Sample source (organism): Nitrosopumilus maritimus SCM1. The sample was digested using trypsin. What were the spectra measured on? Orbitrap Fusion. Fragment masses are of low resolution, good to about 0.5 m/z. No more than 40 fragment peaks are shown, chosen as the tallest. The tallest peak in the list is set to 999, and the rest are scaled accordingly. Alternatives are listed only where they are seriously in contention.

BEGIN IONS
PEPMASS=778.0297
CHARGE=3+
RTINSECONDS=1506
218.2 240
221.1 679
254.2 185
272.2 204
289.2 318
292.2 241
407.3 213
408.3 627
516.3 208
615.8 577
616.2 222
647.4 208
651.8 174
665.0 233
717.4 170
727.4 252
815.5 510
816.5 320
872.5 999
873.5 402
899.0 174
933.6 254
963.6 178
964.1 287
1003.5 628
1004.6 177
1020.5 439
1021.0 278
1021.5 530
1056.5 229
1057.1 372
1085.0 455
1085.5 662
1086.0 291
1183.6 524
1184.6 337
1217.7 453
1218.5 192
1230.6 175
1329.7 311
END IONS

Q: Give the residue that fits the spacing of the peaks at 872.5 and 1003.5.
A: That is a gap of 131.0, so it matches methionine (M) (residue mass 131.0).

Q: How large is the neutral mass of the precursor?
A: Using (m/z − 1.00728) × 3, the mass is 2331.067 Da.

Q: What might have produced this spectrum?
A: YGADEQQSHVDVMGPAMNIAAK (firm, 99%)

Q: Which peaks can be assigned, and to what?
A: 872.5 -> y9, 221.1 -> b2, 1003.5 -> y10, 408.3 -> y8++, 615.8 -> b11++, 815.5 -> y8, 1085.0 -> y21++, 1217.7 -> y12, 873.5 -> y9 M+1, 816.5 -> y8 M+1, 289.2 -> y3, 1329.7 -> b12, 1021.0 -> y19++, 727.4 -> y14++, 292.2 -> b3, 218.2 -> y2, 1056.5 -> y20++, 407.3 -> b4, 516.3 -> y5, 647.4 -> y6, 272.2 -> y3-NH3, 1218.5 -> y12 M+1, 963.6 -> y18++, 1004.6 -> y10 M+1, 1230.6 -> b11, 899.0 -> y17++

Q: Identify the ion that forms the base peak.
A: The peak at m/z 872.5 is assigned to y9, which represents the last 9 residues (GPAMNIAAK), charge 1+.

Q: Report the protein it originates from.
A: Adenylate/guanylate cyclase (Nmar_0850, A9A1B1), residues 201 to 222.